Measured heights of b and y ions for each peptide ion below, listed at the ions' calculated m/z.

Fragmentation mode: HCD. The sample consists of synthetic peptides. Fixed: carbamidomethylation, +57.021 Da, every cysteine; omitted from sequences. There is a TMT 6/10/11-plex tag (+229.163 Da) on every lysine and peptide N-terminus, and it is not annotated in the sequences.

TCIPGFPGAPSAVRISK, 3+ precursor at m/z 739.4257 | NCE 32
[806.9722, 100.0] = y14++
[604.3326, 45.0] = b3
[656.4009, 35.0] = y11++
[491.2485, 22.0] = b2
[331.2179, 14.0] = b1
[905.4752, 13.0] = b6
[543.8453, 10.0] = y8++
[863.5143, 7.0] = y15++
[943.5296, 7.0] = y16++
[463.3078, 6.0] = y2
[729.9351, 6.0] = y12++
[376.2757, 5.0] = y1
[1086.6832, 5.0] = y8
[877.4847, 4.0] = b15++
[1130.5865, 4.0] = b9
[1311.7946, 4.0] = y11
[820.9426, 3.0] = b14++
[579.3638, 2.0] = y9++
[1612.9373, 2.0] = y14
[607.8746, 1.0] = y10++
[701.3854, 1.0] = b4
[1059.5494, 1.0] = b8

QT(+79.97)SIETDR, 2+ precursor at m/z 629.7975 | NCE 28
[720.3522, 100.0] = y6
[175.1190, 69.0] = y1
[539.2428, 31.0] = b2
[1084.4761, 24.0] = b7
[391.1936, 23.0] = y3
[520.2361, 16.0] = y4
[868.4015, 15.0] = b5
[358.2288, 10.0] = b1
[739.3589, 8.0] = b4
[290.1459, 6.0] = y2

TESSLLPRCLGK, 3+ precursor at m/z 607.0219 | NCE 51
[634.3245, 100.0] = b4
[547.2925, 49.0] = b3
[460.2605, 38.0] = b2
[433.2972, 37.0] = y2
[747.4086, 36.0] = b5
[331.2179, 22.0] = b1
[376.2757, 16.0] = y1
[546.3813, 16.0] = y3
[706.4119, 15.0] = y4
[860.4927, 10.0] = b6
[959.5658, 3.0] = y6
[480.2865, 2.0] = y6++
[557.3269, 2.0] = b8++

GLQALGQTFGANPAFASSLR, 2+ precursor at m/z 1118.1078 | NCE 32
[599.3714, 100.0] = b4
[712.4555, 93.0] = b5
[528.3343, 90.0] = b3
[848.4625, 60.0] = y8
[400.2757, 50.0] = b2
[897.5355, 42.0] = b7
[1523.7601, 35.0] = y15
[1090.5640, 34.0] = y11
[769.4769, 31.0] = b6
[175.1190, 30.0] = y1
[998.5832, 28.0] = b8
[1387.7532, 26.0] = b12
[287.1917, 25.0] = b1
[1338.6801, 24.0] = y13
[533.3042, 23.0] = y5
[1237.6324, 22.0] = y12
[962.5054, 20.0] = y9
[680.3726, 19.0] = y6
[462.2671, 18.0] = y4
[1145.6516, 16.0] = b9
[1273.7102, 15.0] = b11
[375.2350, 10.0] = y3
[1033.5425, 10.0] = y10
[1202.6731, 10.0] = b10
[1636.8442, 10.0] = y16
[288.2030, 8.0] = y2
[1707.8813, 8.0] = y17
[1466.7386, 6.0] = y14
[751.4097, 5.0] = y7
[1555.8430, 5.0] = b14
[1702.9114, 2.0] = b15

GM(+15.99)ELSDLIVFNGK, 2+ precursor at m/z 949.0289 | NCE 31
[694.4086, 100.0] = y4
[1019.6451, 82.0] = y7
[793.4769, 80.0] = y5
[547.3401, 59.0] = y3
[878.4127, 54.0] = b6
[433.2972, 52.0] = y2
[906.5610, 40.0] = y6
[376.2757, 36.0] = y1
[1104.5808, 36.0] = b8
[1221.7041, 34.0] = y9
[991.4968, 28.0] = b7
[1203.6493, 27.0] = b9
[1134.6720, 23.0] = y8
[1334.7881, 21.0] = y10
[563.2697, 20.0] = b3
[676.3537, 19.0] = b4
[287.1917, 14.0] = b1
[1350.7177, 11.0] = b10
[1463.8307, 11.0] = y11
[1464.7606, 11.0] = b11
[434.2271, 7.0] = b2
[763.3857, 7.0] = b5
[1521.7821, 3.0] = b12
[611.3557, 2.0] = y9++

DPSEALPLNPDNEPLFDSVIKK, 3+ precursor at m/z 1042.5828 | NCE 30
[842.4457, 100.0] = b6
[752.9788, 66.0] = y9++
[516.8627, 52.0] = y5++
[980.5614, 44.0] = y13++
[1037.5829, 44.0] = y14++
[345.1971, 42.0] = b1
[1142.6512, 41.0] = y16++
[1166.6255, 41.0] = b9
[729.3616, 29.0] = b5
[874.5215, 28.0] = y11++
[1504.9503, 23.0] = y9
[1052.5825, 16.0] = b8
[376.2757, 14.0] = y1
[658.3245, 14.0] = b4
[1147.7451, 13.0] = y6
[846.6177, 12.0] = y3
[1032.7181, 12.0] = y5
[733.5336, 11.0] = y2
[1621.7906, 9.0] = b13
[647.9104, 8.0] = y7++
[1294.8135, 8.0] = y7
[1378.7052, 8.0] = b11
[1391.2755, 8.0] = y21++
[817.5001, 7.0] = y10++
[574.3762, 5.0] = y6++
[1199.1934, 5.0] = y17++
[367.2704, 4.0] = y2++
[423.8125, 4.0] = y3++
[945.6861, 4.0] = y4
[529.2819, 3.0] = b3
[939.4985, 3.0] = b7
[1234.7119, 3.0] = y18++
[1375.7363, 3.0] = b21++
[1407.8976, 3.0] = y8
[1960.1156, 3.0] = y13
[473.3467, 2.0] = y4++
[1492.7480, 2.0] = b12
[1633.9929, 2.0] = y10
[1748.0359, 2.0] = y11
[932.0350, 1.0] = y12++
[1094.1249, 1.0] = y15++

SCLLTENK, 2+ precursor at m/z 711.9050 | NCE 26
[720.4089, 100.0] = y4
[490.3187, 76.0] = y2
[933.4913, 62.0] = b6
[833.4930, 59.0] = y5
[590.3170, 53.0] = b3
[376.2757, 40.0] = y1
[1106.6077, 37.0] = y7
[317.2022, 21.0] = b1
[619.3613, 19.0] = y3
[477.2329, 18.0] = b2
[946.5771, 16.0] = y6
[804.4487, 14.0] = b5
[1047.5342, 14.0] = b7

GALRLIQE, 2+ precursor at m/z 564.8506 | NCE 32
[491.3240, 100.0] = b7++
[314.2106, 37.0] = b4++
[276.1190, 35.0] = y2
[427.2947, 28.0] = b6++
[370.7527, 17.0] = b5++
[471.3128, 13.0] = b3
[358.2288, 10.0] = b2
[148.0604, 8.0] = y1
[287.1917, 8.0] = b1
[842.5094, 7.0] = y7
[389.2031, 6.0] = y3
[771.4723, 5.0] = y6
[853.5821, 4.0] = b6
[627.4139, 3.0] = b4
[658.3882, 2.0] = y5

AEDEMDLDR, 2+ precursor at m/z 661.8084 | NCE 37
[175.1190, 100.0] = y1
[403.2299, 51.1] = y3
[545.2769, 30.0] = b3
[674.3195, 24.4] = b4
[920.3869, 23.3] = b6
[301.2073, 12.2] = b1
[778.3400, 12.2] = y6
[430.2499, 10.0] = b2
[290.1459, 7.8] = y2
[649.2974, 4.4] = y5
[805.3599, 4.4] = b5
[518.2569, 3.3] = y4
[893.3669, 3.3] = y7
[1022.4095, 1.1] = y8

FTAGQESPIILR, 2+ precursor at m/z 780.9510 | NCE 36
[1184.6633, 100.0] = y11
[175.1190, 76.2] = y1
[950.4781, 76.2] = b7
[698.4559, 57.1] = y6
[1012.5786, 57.1] = y9
[1083.6157, 52.4] = y10
[377.2386, 47.6] = b1
[863.4460, 47.6] = b6
[1160.6149, 47.6] = b9
[734.4034, 38.1] = b5
[478.2863, 33.3] = b2
[549.3234, 28.6] = b3
[1386.7831, 28.6] = b11
[1273.6990, 23.8] = b10
[606.3448, 19.0] = b4
[288.2030, 14.3] = y2
[611.4239, 14.3] = y5
[827.4985, 14.3] = y7
[401.2871, 9.5] = y3
[955.5571, 9.5] = y8